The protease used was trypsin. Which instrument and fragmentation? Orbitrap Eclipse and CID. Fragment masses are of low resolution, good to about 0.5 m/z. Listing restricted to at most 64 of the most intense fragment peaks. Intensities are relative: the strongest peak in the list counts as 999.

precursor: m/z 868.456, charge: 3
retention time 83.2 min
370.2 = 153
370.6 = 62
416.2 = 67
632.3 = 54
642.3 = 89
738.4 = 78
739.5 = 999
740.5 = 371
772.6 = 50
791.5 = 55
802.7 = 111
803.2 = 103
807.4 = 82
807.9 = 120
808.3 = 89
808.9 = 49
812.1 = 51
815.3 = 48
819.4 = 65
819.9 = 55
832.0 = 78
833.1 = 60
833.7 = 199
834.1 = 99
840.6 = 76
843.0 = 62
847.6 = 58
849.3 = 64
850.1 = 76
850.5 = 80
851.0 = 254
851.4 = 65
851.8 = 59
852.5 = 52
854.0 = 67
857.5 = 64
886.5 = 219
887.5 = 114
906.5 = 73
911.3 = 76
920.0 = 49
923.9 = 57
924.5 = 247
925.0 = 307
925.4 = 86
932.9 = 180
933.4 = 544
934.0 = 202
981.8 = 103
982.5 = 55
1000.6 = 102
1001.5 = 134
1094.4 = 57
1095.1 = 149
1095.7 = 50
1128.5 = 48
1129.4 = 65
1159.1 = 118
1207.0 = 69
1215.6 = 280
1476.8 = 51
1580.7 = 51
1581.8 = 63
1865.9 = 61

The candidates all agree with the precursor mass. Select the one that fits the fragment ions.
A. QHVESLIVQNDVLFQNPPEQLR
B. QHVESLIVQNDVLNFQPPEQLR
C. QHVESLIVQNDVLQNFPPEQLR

C = QHVESLIVQNDVLQNFPPEQLR. The counts of b and y ions that match are 16 for A, 15 for B and 18 for C.

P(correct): 99%
Peak annotations: 416.2 y3; 642.3 y5; 739.5 y6; 370.2 y6++; 886.5 y7; 1000.6 y8; 1128.5 y9; 807.4 b7; 906.5 b8; 632.3 b11++; 738.4 b13++; 802.7 b14++; 933.4 b16++; 981.8 b17++; 1095.1 b19++; 1159.1 b20++; 1215.6 b21++; 982.5 y8-H2O; 840.6 y14-H2O++; 850.5 b15-H2O++; 740.5 y6 M+1; 887.5 y7 M+1